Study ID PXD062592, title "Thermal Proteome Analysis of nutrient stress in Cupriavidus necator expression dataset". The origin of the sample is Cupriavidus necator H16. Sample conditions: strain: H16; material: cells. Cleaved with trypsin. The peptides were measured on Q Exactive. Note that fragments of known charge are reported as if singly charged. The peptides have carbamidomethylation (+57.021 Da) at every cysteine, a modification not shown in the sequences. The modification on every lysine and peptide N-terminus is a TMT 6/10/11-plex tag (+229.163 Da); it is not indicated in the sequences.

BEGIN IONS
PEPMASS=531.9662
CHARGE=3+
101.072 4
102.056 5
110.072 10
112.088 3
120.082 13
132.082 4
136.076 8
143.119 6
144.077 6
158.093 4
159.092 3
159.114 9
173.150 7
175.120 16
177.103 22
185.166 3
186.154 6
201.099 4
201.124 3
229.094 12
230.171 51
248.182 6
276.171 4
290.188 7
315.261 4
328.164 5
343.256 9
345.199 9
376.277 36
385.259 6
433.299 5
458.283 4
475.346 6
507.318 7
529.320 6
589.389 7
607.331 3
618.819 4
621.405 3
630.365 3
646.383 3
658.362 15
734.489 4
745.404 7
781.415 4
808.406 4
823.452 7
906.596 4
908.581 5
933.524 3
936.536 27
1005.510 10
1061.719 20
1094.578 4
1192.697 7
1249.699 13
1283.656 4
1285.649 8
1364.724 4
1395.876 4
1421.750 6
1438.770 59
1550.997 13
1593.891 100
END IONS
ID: DLAEIPDNVK, carrying a sodium ion in place of a proton (+21.982 Da) at an undetermined site - probable
Protein: Lon protease (lon, Q0KBK2) | Protein positions: 746-755
Peak labels: E immonium 102.056; whole tag 230.171; b1 345.199; y1 376.277; b2 458.283; y2 475.346; b3 529.320; y3 589.389; a4 630.365; b4 658.362; y5 823.452; y6 936.536; b7 1005.510; y9 1249.699; prec 1593.891